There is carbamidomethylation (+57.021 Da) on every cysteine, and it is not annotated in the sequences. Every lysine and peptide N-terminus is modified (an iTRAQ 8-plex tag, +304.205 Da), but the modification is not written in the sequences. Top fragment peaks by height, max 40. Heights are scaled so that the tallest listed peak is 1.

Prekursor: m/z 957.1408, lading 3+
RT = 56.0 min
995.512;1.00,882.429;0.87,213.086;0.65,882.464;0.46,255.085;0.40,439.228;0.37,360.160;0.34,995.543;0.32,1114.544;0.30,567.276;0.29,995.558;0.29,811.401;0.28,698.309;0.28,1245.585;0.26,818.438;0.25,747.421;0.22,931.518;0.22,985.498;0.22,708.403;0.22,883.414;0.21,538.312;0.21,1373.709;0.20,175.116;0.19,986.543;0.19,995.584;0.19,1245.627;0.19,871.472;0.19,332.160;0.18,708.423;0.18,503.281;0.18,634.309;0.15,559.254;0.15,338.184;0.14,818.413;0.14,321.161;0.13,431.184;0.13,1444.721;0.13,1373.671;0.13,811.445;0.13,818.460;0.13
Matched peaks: 175.116: y1, 213.086: internal PD, 321.161: y2-NH3, 338.184: y2, 360.160: internal DMI, 439.228: y3, 567.276: b2, 698.309: b3, 708.403: y6, 811.401: b4, 818.438: b5-CH4SO, 871.472: y7, 882.429: b5, 931.518: b6-CH4SO, 985.498: y8, 995.512: b6, 1114.544: y9, 1245.585: y10, 1373.671: y12
Candidate peptides:
- M[Oxidation]DMIAIPDFAAGAMENYGLVTYR (0.85)
- MDM[Oxidation]IAIPDFAAGAMENYGLVTYR (0.10)
Localization is not certain.
Mods: oxidation on M1 | Calculated monoisotopic mass: 2868.3803 Da | Error: +7.1 ppm | Cleavages seen: 14 of 22 | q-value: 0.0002 | Neutral mass: 2868.401 Da | Residues the ladder does not order: M1-D2, P7-A11, G12-A13, G18-V20

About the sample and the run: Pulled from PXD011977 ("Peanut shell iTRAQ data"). Organism of origin: Arachis hypogaea. The sample: run type: fraction series; material: shell; extract: high-pH reversed-phase peptide fraction; itraq channels: mixed treatment conditions. The protease here was trypsin. Acquisition instrument: TripleTOF 5600.